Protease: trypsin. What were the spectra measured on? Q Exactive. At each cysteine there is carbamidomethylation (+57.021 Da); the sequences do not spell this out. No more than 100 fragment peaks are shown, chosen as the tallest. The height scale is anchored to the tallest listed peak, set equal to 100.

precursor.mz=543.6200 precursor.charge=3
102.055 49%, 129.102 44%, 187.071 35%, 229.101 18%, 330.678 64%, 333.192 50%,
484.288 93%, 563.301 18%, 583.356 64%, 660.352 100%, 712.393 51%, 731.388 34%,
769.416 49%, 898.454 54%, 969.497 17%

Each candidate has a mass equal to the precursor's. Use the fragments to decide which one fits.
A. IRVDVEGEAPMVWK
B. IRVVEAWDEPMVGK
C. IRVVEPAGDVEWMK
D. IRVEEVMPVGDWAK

A, IRVDVEGEAPMVWK. b and y ions with a match: 11 for A, 2 for B, 0 for C and 0 for D.

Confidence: secure
Fragment matches: 333.19 y2, 563.30 y4, 660.35 y5, 330.68 y5++, 731.39 y6, 484.29 b4, 583.36 b5, 712.39 b6, 769.42 b7, 898.45 b8, 969.50 b9, 129.10 y1-H2O, 187.07 int EG, 229.10 int PM, 102.06 E immonium